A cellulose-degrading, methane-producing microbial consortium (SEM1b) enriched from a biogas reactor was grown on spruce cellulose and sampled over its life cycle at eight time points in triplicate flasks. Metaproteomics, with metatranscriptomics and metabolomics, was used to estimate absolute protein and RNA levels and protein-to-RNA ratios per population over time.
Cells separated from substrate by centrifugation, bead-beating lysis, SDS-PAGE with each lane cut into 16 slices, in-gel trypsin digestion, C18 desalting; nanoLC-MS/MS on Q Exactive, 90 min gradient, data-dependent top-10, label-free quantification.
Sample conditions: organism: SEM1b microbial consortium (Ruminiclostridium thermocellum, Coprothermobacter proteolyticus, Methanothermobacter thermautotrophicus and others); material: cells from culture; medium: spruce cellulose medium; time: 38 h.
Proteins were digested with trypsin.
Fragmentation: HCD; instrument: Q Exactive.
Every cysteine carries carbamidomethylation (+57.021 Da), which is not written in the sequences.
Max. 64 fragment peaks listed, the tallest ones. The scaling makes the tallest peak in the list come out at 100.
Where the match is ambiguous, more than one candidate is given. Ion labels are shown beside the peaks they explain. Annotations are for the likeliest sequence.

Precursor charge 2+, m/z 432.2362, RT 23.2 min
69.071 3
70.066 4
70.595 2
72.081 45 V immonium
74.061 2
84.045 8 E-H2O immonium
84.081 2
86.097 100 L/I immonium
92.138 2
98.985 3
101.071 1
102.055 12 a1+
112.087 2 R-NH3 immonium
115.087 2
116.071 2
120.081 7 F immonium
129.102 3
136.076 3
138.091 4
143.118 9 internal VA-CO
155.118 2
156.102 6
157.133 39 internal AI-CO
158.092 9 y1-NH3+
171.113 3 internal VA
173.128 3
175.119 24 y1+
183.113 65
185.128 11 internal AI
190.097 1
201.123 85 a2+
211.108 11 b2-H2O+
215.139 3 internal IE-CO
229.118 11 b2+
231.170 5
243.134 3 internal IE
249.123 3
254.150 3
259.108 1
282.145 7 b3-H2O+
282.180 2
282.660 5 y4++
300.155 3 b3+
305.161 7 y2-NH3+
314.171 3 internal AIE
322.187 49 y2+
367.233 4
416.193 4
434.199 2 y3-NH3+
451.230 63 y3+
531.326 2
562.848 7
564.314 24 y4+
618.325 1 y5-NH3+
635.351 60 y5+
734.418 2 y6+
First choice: EVAIEFR
Match confidence: confident, 99%
Modified residues: none
Molecular formula: C39H62N10O12
Precursor neutral mass: 862.458 Da
Residues whose order the peaks leave open: none